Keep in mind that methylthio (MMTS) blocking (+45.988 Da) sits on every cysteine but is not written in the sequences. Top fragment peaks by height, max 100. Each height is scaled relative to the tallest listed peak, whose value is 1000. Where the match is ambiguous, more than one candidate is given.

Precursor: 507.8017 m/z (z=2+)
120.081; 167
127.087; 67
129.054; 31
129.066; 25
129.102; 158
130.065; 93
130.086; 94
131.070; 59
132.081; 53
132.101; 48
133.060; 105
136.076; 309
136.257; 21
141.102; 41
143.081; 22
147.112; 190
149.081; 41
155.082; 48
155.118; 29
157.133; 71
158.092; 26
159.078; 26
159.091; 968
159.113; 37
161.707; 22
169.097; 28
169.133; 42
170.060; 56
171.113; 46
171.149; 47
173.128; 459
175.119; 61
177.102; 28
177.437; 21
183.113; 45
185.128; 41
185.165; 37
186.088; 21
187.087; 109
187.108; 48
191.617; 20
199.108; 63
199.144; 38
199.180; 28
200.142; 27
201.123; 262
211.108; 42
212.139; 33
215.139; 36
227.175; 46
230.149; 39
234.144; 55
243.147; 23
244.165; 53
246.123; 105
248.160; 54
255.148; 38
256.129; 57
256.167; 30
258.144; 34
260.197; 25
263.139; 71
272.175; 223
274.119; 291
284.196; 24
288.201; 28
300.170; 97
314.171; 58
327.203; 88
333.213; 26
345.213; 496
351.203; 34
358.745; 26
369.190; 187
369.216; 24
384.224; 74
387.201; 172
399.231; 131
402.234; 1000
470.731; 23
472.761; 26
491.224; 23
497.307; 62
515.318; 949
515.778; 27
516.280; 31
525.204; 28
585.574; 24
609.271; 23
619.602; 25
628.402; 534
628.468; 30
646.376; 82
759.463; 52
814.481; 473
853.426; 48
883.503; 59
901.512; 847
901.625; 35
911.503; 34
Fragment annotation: y1+ +K = 147.112, y2+ +T = 248.160, y3+ +P = 345.213, y4+ +G = 402.234, y5+ +L = 515.318, y6+ +I = 628.402, y7+ +W = 814.481, y8+ +S = 901.512, b2+ +IS = 201.123, b3+ +W = 387.201, y1-H2O+ = 129.102, y1-NH3+ = 130.086, y2-H2O+ = 230.149, y3-H2O+ = 327.203, y4-H2O+ = 384.224, y5-H2O+ = 497.307, y7-NH3++ = 399.231, y8-H2O+ = 883.503, b2-H2O+ = 183.113, b3-H2O+ = 369.190, a2+ = 173.128, int(GP-CO) = 127.087, int(GP) = 155.082, int(LG) = 171.113, int(PT) = 199.108, int(IL-CO) = 199.180, int(IL) = 227.175, int(SW-CO) = 246.123, int(GPT) = 256.129, int(WI-CO) = 272.175, int(SW) = 274.119, int(ILG) = 284.196, int(WI) = 300.170, int(LGPT) = 369.216, immonium W = 159.091
Call: ISWILGPTK (0.99)
Modifications: none | Formula: C49H79N11O12 | Calculated monoisotopic mass: 1013.5910 Da | Precursor error: -2.1 ppm | Share of listed intensity explained: 74% | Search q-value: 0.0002 | Protein match: Phospholipase D (AXG93_492s1150, A0A176W3I9) | Residues: 522-530

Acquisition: Origin (species): Marchantia polymorpha. For digestion, trypsin was used. For these measurements the instrument was Orbitrap Exploris 480 and fragmentation was done by HCD.